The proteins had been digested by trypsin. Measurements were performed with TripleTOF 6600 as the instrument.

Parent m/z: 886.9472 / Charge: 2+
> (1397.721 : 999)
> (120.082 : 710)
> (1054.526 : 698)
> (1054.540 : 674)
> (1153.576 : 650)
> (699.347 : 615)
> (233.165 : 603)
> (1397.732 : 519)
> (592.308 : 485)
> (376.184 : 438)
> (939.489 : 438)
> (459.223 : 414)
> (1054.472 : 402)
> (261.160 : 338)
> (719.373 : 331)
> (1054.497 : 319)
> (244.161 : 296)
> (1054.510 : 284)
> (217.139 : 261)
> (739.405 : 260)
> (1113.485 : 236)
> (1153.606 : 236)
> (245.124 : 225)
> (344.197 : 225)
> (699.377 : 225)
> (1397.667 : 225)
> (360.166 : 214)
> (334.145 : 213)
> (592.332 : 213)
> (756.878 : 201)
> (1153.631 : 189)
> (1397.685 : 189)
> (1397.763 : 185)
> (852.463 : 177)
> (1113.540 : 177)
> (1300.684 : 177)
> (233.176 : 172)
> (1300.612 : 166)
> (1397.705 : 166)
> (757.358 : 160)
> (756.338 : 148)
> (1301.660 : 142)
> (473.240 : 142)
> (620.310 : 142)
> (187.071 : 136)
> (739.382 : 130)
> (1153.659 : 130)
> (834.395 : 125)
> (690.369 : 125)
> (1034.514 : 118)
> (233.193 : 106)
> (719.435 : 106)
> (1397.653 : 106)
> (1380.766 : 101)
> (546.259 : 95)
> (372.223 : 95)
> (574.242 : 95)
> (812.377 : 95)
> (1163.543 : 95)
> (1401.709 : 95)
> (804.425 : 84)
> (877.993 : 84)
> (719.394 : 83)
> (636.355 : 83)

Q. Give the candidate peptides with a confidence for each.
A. LFDPFVDSLFGYQPK [99%]

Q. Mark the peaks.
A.
- y(2) +PK, 244.16
- y(3) +Q, 372.22
- y(5) +GY, 592.31
- y(6) +F, 739.38
- y(7) +L, 852.46
- y(8) +S, 939.49
- y(9) +D, 1054.53
- y(10) +V, 1153.58
- y(12) +PF, 1397.71
- y(12)++, 699.35
- y(13)++ +D, 756.88
- b(2) +LF, 261.16
- b(3) +D, 376.18
- b(4) +P, 473.24
- b(5) +F, 620.31
- b(6) +V, 719.37
- b(7) +D, 834.40
- b(9) +SL, 1034.51
- a(2), 233.17
- internal PFV, 344.20
- internal DPFV, 459.22
- imm(F), 120.08

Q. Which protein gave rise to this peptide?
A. Uncharacterized protein (T265_08022, A0A074ZAY6), residues 80 to 94.

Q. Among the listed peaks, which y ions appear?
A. y2, y3, y5, y6, y7, y8, y9, y10, y12 and y13.